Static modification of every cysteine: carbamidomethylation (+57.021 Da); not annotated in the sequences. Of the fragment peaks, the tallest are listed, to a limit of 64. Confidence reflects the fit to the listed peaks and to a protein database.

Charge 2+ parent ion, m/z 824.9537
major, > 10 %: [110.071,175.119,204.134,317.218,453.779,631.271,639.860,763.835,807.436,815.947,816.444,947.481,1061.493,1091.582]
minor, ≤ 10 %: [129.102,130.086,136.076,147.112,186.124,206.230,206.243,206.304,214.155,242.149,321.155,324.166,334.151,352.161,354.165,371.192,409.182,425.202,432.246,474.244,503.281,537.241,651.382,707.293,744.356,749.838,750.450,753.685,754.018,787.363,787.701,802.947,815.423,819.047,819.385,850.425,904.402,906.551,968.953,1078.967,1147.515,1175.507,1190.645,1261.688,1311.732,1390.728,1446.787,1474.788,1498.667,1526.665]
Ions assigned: 175.119 is y1 +R, 651.382 is y5, 750.450 is y6 +V, 906.551 is y7 +R, 453.779 is y7(2+), 639.860 is y11(2+), 242.149 is b2 +QL, 371.192 is b3 +E, 1311.732 is b12, 1474.788 is b13 +Y, 321.155 is y2-17, 1091.582 is y9-17, 1190.645 is y10-17, 1261.688 is y11-17, 1390.728 is y12-17, 354.165 is b3-17, 425.202 is b4-17, 214.155 is a2, 1446.787 is a13, 815.947 is precursor-18(2+), 816.444 is precursor-17(2+), 136.076 is imm. Y
Best match: QLEAVSDRVTVLYR
Confidence: very strong
Elemental formula: C72H121N21O23; Calculated monoisotopic mass: 1647.8944 Da; Error: -1.0 ppm; Explained intensity: 56%; Cleavages seen: 7 of 13; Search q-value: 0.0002; Source protein: Ubiquinone biosynthesis monooxygenase COQ6, mitochondrial (COQ6, Q9Y2Z9); Residues: 155-168; Protein's organism: Homo sapiens

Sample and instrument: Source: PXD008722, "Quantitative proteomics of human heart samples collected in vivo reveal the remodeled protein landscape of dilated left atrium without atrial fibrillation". The sample is from Homo sapiens. Protease: trypsin. Instrument: Q Exactive, HCD.